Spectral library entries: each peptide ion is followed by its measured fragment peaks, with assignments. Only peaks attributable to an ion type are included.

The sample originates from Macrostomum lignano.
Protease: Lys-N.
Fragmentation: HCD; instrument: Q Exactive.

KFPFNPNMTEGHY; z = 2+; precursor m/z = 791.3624
101.108 8 a1
110.072 100 imm. H
120.081 44 imm. F
136.076 16 imm. Y
167.093 14 int. GH-CO
195.088 22 int. GH
212.103 12 int. NP
217.134 81 int. FP-CO
245.129 66 int. FP
258.160 19 b2-H2O
276.171 28 b2
319.140 37 y2
359.172 75 int. PFN
376.162 31 y3
474.698 10 y8++
505.205 14 y4
573.236 8 int. PNMTE
606.252 22 y5
617.309 10 b5-NH3
653.780 25 y11++
727.316 8 y12++
737.293 15 y6
851.336 11 y7
930.378 12 y8-H2O
948.389 95 y8
1062.432 36 y9
1209.499 16 y10
1263.584 10 b11
1306.553 41 y11
How sure: 99%

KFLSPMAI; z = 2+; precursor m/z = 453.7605
104.053 23 imm. M
120.081 19 imm. F
132.102 100 y1
201.106 11 int. PM-CO
203.140 44 y2
229.101 18 int. PM
300.138 21 int. PMA
316.133 6 int. SPM
371.246 10 b3-H2O
387.170 10 int. SPMA
389.255 9 b3
431.234 5 y4
458.277 28 b4-H2O
476.288 31 b4
500.254 5 y5-H2O
573.341 16 b5
686.371 6 b6-H2O
704.381 28 b6
775.418 15 b7
How sure: 99%

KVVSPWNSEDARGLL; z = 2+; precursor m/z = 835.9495
101.108 20 a1
159.092 21 imm. W
171.113 44 int. GL
185.093 10 int. SP
187.108 11 int. VS
200.176 15 a2
210.161 21 b2-H2O
211.145 15 b2-NH3
228.171 21 b2
256.145 10 int. PW-CO
284.140 17 int. PW
299.245 15 a3
309.229 26 b3-H2O
327.239 33 b3
386.277 13 a4
396.261 20 b4-H2O
414.272 31 b4
529.347 77 y5
629.317 24 y11++
827.441 11 precursor-NH3++
860.449 22 y8
974.492 28 y9
1160.573 17 y10
1257.624 100 y11
1344.657 57 y12
1443.726 42 y13
1542.792 12 y14
How sure: 99%

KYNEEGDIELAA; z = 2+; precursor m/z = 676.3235
102.056 56 imm. E
136.076 37 imm. Y
157.134 17 int. LA-CO
161.092 74 y2
185.129 30 int. LA
215.140 15 int. IE-CO
243.134 20 int. IE
244.093 7 int. NE
274.176 6 y3
535.253 7 b4
664.295 9 b5
836.344 65 b7
949.428 43 b8
1050.474 7 a9
1078.471 100 b9
1191.552 11 b10
How sure: 99%